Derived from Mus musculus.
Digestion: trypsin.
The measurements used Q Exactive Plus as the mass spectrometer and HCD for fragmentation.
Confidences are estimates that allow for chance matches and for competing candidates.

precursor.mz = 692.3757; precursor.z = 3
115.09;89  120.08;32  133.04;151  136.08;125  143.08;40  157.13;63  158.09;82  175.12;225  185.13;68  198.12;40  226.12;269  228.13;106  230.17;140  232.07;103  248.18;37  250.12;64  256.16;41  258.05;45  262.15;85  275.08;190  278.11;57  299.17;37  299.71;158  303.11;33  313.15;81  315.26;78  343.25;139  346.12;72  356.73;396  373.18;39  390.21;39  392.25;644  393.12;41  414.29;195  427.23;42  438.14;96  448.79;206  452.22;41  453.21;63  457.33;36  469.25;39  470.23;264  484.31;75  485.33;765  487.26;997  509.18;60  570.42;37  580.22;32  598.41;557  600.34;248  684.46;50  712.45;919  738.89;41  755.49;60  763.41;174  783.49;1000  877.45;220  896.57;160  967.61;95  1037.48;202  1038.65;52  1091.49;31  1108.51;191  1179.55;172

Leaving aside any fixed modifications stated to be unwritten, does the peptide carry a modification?
Affirmative: a TMT 6/10/11-plex tag on the N-terminus and carbamidomethylation on C10.

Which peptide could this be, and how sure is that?
#1 (tmt)-IAALNALAAC(cam)NYLPQSR, secure

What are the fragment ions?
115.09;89[int. AA-CO]  120.08;32[none]  133.04;151[imm(C(cam))]  136.08;125[imm(Y)]  143.08;40[int. AA]  157.13;63[int. AL-CO]  158.09;82[y1-NH3]  175.12;225[y1]  185.13;68[int. AL]  198.12;40[int. PQ-CO]  226.12;269[int. PQ]  228.13;106[int. LN]  230.17;140[tag ion]  232.07;103[int. AC(cam)]  248.18;37[none]  250.12;64[int. NY-CO]  256.16;41[int. AAL]  258.05;45[none]  262.15;85[y2]  275.08;190[int. C(cam)N]  278.11;57[int. NY]  299.17;37[int. ALN]  299.71;158[none]  303.11;33[int. AAC(cam)]  313.15;81[int. PQS]  315.26;78[a1]  343.25;139[b1]  346.12;72[int. AC(cam)N]  356.73;396[none]  373.18;39[y3-NH3]  390.21;39[y3]  392.25;644[none]  393.12;41[none]  414.29;195[b2]  427.23;42[none]  438.14;96[int. C(cam)NY]  448.79;206[none]  452.22;41[none]  453.21;63[none]  457.33;36[a3]  469.25;39[y4-H2O]  470.23;264[y4-NH3]  484.31;75[none]  485.33;765[b3]  487.26;997[y4]  509.18;60[int. AC(cam)NY]  570.42;37[a4]  580.22;32[none]  598.41;557[b4]  600.34;248[y5]  684.46;50[a5]  712.45;919[b5]  738.89;41[none]  755.49;60[a6]  763.41;174[y6]  783.49;1000[b6]  877.45;220[y7]  896.57;160[b7]  967.61;95[b8]  1037.48;202[y8]  1038.65;52[b9]  1091.49;31[y9-NH3]  1108.51;191[y9]  1179.55;172[y10]